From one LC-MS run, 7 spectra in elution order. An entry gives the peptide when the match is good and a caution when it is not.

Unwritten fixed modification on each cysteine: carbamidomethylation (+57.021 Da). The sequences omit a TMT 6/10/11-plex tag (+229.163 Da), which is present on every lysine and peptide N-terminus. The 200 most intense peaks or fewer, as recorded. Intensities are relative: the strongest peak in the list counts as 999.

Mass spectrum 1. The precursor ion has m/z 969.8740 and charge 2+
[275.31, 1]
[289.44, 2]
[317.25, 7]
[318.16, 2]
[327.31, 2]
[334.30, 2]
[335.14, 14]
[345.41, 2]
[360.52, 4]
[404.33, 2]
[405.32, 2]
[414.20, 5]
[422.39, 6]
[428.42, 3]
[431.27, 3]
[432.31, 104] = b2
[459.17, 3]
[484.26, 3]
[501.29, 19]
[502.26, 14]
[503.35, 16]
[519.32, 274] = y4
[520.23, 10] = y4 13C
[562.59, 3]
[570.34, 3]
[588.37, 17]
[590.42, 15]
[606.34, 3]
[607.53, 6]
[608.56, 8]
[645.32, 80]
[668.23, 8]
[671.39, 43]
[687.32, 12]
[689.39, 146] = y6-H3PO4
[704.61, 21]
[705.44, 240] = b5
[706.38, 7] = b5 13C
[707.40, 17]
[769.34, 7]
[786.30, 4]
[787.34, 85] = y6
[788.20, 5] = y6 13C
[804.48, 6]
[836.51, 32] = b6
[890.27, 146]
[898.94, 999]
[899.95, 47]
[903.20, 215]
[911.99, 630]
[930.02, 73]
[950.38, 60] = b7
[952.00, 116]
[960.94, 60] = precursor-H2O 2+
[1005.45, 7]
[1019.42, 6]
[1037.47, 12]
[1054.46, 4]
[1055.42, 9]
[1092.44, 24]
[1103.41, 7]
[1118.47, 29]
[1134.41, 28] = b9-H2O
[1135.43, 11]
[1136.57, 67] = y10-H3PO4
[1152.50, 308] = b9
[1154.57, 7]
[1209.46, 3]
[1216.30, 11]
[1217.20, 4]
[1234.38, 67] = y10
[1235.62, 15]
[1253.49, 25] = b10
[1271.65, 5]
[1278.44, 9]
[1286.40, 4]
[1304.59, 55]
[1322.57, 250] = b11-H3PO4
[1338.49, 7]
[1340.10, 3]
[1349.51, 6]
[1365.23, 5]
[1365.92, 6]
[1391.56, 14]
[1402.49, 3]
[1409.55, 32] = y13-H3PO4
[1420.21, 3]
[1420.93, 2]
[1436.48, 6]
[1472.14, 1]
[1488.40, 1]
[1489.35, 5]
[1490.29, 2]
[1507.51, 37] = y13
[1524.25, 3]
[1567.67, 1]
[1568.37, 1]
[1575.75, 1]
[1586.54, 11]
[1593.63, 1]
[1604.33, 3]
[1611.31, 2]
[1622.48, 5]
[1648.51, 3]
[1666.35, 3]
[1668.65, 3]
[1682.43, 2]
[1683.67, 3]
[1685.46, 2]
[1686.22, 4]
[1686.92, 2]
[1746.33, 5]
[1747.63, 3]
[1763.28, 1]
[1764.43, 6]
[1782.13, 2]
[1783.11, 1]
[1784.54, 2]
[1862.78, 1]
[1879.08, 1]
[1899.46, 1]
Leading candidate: SDASDMNSDTS(ph)PSCR, almost certain, 98%
Monoisotopic mass: 1937.7335 Da
Error: -0.0 ppm
Matched intensity: 38%
Backbone bonds with an ion: 7 of 14
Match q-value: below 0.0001
Organism: Homo sapiens
Residues whose order the peaks leave open: S1-D2, A3-D5, S8-D9, P12-R15

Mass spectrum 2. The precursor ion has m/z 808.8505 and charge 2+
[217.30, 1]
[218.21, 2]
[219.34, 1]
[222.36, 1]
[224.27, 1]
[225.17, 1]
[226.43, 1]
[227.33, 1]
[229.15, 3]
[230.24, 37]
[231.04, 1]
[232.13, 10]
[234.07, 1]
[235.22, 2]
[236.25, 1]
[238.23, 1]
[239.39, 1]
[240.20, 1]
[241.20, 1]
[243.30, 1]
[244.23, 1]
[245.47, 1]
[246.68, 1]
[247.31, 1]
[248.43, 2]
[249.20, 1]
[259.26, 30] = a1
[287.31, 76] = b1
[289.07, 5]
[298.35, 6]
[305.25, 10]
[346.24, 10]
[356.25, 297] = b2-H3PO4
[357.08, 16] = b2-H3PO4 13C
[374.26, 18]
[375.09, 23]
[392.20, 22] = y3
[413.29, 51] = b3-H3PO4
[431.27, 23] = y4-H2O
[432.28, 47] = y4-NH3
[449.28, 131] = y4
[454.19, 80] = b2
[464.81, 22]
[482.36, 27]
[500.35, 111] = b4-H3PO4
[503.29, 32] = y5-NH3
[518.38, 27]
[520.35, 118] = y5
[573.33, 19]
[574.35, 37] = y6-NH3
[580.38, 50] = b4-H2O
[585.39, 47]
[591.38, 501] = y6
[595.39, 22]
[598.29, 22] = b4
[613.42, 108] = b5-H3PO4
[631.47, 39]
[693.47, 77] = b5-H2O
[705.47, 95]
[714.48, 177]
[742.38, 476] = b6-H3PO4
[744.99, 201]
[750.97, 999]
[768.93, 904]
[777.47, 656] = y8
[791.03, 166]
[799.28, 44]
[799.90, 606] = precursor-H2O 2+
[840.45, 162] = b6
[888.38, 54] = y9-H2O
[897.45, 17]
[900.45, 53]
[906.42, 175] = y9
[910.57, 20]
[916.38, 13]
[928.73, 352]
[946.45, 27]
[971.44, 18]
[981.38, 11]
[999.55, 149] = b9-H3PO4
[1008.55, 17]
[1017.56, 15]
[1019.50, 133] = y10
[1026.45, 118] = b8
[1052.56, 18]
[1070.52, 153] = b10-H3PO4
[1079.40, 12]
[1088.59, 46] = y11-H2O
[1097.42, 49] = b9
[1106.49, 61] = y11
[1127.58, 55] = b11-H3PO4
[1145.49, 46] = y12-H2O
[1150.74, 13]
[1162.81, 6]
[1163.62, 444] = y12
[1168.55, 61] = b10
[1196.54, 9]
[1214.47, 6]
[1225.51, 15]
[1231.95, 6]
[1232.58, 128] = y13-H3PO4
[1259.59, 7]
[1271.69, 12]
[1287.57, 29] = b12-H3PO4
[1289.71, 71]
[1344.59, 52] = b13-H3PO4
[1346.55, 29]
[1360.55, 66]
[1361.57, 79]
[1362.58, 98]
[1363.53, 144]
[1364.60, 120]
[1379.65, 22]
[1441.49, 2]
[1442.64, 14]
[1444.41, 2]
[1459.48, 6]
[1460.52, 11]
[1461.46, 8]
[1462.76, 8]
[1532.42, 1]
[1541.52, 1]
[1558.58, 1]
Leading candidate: GS(ph)GSLEGEAAGCGR, highly likely, 95%; alternatively GSGS(ph)LEGEAAGCGR, less likely, 5%
The peaks do not settle the modification site.
Monoisotopic mass: 1615.6864 Da
Error: +0.0 ppm
Matched intensity: 56%
Backbone bonds with an ion: 10 of 13
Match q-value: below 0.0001
Organism: Homo sapiens
Residues whose order the peaks leave open: G7-E8, C12-R14

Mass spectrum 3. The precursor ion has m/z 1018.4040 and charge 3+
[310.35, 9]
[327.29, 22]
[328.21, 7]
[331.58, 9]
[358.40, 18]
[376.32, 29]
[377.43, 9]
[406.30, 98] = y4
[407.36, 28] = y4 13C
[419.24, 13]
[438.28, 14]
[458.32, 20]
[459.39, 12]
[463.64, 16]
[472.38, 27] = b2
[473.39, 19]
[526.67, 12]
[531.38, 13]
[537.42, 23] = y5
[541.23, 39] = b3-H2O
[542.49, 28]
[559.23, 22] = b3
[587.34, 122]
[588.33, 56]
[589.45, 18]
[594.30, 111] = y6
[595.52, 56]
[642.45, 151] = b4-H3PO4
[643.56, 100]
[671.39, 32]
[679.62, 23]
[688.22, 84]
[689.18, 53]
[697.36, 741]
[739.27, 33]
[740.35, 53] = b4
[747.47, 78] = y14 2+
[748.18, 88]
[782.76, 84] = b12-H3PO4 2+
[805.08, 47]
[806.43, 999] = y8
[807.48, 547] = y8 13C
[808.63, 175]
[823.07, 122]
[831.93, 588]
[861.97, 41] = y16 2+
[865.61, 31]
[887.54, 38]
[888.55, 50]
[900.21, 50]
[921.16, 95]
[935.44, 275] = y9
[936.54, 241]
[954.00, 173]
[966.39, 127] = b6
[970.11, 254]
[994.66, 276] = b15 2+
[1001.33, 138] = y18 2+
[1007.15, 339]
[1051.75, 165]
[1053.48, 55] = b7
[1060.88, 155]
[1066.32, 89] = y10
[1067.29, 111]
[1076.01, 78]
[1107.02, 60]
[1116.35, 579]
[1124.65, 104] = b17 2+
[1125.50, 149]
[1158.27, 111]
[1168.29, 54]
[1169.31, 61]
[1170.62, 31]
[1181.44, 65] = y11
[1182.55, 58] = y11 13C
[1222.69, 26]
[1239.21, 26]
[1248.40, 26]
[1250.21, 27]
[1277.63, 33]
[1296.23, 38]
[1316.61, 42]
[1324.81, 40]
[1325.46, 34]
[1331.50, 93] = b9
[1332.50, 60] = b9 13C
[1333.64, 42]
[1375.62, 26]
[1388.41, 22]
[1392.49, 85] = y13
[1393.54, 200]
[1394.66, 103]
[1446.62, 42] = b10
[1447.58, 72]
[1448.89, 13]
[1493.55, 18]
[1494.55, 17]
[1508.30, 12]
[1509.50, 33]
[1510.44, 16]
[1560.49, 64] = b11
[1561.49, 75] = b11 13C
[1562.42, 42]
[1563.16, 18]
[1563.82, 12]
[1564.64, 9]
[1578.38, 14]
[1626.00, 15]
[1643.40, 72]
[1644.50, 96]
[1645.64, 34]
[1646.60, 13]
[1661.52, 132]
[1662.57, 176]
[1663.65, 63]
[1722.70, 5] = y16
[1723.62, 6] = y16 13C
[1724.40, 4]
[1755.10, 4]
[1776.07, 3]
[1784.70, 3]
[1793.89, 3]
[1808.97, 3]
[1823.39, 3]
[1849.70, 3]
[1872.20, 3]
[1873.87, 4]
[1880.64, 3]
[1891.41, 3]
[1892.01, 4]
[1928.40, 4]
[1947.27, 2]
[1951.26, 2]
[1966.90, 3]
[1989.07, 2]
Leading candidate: QNST(ph)PESDYDNTPNDMEPDGMGSSR, more likely than not, 75%; alternatively QNS(ph)TPESDYDNTPNDMEPDGMGSSR, less likely, 15%; alternatively QNSTPES(ph)DYDNTPNDMEPDGMGSSR, less likely, 5%
The peaks do not settle the modification site.
Organism: Homo sapiens

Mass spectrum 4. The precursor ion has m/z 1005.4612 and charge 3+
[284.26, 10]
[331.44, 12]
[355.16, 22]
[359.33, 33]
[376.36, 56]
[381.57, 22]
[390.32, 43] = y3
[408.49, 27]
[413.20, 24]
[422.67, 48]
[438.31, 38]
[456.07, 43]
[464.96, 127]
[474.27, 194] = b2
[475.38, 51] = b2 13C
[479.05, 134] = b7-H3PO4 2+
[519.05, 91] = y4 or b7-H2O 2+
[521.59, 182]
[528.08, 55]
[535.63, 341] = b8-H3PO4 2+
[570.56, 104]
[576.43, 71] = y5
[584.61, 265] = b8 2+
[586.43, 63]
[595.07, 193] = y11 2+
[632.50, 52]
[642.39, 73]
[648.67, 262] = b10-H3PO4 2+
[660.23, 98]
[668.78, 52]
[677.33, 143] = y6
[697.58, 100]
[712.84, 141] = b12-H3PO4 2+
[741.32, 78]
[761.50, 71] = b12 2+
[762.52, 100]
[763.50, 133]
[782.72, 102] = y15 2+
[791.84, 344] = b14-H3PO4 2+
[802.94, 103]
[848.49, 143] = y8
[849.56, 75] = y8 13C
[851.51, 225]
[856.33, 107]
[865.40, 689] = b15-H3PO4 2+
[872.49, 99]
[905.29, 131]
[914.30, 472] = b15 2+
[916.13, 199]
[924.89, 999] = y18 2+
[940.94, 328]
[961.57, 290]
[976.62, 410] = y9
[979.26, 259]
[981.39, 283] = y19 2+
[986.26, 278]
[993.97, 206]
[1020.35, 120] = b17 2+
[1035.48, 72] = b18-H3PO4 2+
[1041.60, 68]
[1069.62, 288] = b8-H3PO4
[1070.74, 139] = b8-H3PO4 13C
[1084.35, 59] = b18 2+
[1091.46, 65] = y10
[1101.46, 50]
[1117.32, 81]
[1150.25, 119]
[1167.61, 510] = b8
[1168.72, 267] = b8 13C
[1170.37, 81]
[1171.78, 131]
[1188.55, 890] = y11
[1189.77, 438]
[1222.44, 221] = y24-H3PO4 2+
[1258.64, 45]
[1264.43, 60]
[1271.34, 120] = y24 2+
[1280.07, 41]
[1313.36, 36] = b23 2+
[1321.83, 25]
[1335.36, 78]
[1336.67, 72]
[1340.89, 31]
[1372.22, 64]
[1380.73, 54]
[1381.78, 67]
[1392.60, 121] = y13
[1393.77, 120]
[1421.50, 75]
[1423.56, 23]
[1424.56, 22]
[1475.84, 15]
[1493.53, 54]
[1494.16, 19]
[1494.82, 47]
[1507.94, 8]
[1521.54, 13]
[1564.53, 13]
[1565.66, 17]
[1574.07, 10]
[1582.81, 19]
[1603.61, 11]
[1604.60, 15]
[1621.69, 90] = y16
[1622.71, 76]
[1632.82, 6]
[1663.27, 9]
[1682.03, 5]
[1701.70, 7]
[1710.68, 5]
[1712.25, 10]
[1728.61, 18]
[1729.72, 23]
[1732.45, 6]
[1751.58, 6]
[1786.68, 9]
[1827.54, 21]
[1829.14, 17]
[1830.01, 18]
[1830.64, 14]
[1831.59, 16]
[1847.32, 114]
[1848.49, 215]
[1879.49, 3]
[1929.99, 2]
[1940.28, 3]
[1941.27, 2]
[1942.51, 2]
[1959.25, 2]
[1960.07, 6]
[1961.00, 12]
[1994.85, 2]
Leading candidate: EDSRGS(ph)LIPEGATGFPDQGNTGENTR, about even, 55%; alternatively EDS(ph)RGSLIPEGATGFPDQGNTGENTR, about even, 40%
The peaks do not settle the modification site.
Organism: Homo sapiens

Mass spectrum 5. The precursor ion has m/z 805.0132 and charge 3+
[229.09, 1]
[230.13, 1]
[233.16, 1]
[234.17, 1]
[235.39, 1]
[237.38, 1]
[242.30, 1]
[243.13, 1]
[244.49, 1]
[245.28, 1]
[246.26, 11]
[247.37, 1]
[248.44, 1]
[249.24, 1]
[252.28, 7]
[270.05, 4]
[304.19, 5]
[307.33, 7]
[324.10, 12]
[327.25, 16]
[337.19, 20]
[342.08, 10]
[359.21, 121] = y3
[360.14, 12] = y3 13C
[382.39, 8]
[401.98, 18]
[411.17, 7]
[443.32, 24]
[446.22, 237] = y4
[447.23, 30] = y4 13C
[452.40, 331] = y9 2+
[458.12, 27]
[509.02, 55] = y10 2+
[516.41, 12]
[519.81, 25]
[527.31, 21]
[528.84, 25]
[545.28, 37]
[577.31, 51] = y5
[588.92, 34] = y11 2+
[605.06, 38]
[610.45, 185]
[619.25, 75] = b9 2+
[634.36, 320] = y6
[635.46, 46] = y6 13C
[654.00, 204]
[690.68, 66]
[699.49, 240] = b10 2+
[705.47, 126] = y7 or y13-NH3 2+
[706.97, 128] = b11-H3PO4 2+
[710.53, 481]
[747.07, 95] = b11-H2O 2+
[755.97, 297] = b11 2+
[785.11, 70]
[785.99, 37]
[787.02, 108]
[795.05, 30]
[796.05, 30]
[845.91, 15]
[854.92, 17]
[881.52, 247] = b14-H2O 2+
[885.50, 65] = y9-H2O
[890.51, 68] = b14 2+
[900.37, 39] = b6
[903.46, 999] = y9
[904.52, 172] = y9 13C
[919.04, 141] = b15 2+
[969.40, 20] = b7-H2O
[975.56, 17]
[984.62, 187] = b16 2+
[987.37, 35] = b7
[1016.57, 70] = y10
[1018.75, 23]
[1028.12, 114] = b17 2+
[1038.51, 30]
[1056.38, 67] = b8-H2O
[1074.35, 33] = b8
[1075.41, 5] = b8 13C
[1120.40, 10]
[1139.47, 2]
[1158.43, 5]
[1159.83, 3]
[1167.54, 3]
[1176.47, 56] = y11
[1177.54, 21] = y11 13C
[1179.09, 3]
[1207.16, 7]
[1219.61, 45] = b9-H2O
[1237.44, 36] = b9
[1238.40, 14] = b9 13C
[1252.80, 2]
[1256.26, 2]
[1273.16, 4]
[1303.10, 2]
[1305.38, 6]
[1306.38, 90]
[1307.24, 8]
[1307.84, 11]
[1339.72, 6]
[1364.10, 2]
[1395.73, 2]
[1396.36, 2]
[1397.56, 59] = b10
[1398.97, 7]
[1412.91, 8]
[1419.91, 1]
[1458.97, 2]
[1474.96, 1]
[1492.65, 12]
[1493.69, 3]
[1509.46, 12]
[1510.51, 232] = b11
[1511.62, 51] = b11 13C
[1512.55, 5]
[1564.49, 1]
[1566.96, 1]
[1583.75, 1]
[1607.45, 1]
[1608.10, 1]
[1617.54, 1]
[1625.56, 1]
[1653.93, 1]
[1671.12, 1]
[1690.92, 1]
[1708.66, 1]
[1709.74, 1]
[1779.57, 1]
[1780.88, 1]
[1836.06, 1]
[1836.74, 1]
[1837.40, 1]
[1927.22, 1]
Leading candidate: TAS(ph)DTDSSYCIPTAGMSPSR, more likely than not, 70%; alternatively TASDT(ph)DSSYCIPTAGMSPSR, less likely, 15%; alternatively T(ph)ASDTDSSYCIPTAGMSPSR, less likely, 10%
The peaks do not settle the modification site.
Organism: Homo sapiens

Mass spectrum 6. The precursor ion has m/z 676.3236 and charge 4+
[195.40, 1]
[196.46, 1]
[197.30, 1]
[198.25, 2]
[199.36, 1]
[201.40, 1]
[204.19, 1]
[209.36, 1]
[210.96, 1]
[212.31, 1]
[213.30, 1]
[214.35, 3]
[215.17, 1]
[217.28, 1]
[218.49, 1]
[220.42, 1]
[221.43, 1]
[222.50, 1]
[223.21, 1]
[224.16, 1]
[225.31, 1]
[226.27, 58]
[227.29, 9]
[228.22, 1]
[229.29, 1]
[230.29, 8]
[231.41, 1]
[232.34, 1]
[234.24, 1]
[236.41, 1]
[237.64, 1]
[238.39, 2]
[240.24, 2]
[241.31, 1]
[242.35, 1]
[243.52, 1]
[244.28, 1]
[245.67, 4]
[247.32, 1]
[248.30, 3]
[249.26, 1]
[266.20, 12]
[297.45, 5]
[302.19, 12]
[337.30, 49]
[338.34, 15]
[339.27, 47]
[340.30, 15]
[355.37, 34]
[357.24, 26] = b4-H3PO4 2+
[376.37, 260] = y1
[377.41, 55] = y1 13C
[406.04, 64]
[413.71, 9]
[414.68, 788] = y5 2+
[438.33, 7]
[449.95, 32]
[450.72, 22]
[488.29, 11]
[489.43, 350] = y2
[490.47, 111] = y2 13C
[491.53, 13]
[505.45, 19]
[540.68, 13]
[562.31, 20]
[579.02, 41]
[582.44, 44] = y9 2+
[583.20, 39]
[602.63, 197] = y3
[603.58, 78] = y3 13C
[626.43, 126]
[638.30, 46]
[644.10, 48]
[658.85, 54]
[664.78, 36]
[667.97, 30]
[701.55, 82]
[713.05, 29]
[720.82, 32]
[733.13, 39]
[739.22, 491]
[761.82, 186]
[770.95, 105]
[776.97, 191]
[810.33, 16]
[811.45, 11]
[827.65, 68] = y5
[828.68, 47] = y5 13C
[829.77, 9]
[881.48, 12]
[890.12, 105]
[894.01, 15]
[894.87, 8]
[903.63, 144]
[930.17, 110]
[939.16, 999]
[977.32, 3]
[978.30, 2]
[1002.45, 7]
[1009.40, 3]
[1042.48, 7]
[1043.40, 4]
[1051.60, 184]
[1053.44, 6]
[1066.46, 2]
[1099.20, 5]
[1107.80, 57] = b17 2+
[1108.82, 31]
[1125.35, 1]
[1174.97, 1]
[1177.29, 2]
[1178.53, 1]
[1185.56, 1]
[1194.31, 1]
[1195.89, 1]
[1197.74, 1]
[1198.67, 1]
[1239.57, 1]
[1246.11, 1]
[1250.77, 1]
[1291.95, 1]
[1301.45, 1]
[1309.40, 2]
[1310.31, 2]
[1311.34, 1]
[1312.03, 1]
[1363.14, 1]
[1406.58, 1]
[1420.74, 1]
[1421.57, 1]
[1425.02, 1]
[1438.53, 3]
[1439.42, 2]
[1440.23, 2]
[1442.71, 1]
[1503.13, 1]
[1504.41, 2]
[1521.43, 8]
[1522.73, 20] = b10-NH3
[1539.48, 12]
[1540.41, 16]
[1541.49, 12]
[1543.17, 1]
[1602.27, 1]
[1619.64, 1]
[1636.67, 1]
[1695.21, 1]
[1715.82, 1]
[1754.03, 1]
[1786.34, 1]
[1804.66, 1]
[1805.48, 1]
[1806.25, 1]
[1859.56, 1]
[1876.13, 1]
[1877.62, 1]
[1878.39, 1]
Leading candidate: RES(ph)ESESDET(ph)PPAAPQLIK, less likely, 35%; alternatively RES(ph)ESES(ph)DETPPAAPQLIK, less likely, 20%; alternatively RES(ph)ES(ph)ESDETPPAAPQLIK, less likely, 20%; alternatively RESESES(ph)DET(ph)PPAAPQLIK, less likely, 5%; alternatively something unlisted, less likely, 20%
The peaks do not settle the modification site.
Organism: Homo sapiens

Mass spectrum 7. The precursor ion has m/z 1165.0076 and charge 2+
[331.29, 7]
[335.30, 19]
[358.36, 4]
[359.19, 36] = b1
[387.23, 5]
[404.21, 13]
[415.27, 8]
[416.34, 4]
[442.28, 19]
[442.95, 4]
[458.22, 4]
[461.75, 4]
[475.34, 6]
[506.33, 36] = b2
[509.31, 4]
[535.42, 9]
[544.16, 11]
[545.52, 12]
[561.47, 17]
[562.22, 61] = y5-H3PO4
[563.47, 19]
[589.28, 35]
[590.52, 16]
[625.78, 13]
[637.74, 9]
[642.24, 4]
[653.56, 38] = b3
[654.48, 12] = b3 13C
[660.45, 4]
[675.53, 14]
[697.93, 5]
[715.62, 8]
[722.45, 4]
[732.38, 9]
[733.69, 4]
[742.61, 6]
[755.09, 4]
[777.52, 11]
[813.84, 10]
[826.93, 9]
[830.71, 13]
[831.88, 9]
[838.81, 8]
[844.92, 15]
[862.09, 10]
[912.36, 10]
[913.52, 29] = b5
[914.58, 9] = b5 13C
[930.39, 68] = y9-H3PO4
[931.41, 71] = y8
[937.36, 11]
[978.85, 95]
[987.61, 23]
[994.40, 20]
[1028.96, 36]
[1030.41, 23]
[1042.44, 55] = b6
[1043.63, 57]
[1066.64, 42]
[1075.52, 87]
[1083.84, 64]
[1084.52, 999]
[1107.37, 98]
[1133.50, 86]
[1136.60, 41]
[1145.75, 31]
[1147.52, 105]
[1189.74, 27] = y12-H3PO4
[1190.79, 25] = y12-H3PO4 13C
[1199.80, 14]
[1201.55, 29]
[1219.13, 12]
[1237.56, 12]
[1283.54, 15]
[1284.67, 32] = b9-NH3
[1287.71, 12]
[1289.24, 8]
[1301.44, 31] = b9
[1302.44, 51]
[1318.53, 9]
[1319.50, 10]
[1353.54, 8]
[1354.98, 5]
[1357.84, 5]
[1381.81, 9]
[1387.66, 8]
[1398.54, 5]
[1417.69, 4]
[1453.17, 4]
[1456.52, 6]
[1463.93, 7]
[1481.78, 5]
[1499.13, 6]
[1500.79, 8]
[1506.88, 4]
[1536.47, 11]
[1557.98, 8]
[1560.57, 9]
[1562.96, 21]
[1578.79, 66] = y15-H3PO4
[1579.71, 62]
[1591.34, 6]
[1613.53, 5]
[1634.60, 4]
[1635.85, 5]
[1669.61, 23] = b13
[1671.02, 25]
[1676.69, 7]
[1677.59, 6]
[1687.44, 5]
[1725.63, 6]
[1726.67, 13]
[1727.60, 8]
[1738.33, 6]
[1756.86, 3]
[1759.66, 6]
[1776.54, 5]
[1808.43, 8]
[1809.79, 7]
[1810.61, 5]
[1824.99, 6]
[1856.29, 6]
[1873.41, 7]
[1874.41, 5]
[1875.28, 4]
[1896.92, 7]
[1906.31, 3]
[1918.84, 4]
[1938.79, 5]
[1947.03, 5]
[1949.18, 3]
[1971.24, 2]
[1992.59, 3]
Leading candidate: EM(ox)FPYEASTPTGISAS(ph)CR, more likely than not, 65%; alternatively EM(ox)FPYEASTPTGIS(ph)ASCR, less likely, 35%
The peaks do not settle the modification site.
Organism: Homo sapiens

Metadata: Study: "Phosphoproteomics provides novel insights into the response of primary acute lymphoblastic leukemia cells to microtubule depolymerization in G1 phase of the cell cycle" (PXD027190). The sample comes from Homo sapiens. Sample details: strain: ALL-5 primary acute lymphoblastic leukemia cells; material: cells (G1 phase, elutriated); health: acute lymphoblastic leukemia; medium: Iscove's Modified Dulbecco's Medium with supplements; extract: phosphopeptide enriched (TiO2 and Fe-NTA). Enzyme: trypsin. The instrument in this experiment was Orbitrap Fusion Lumos. Fragment tolerance: 0.5 m/z.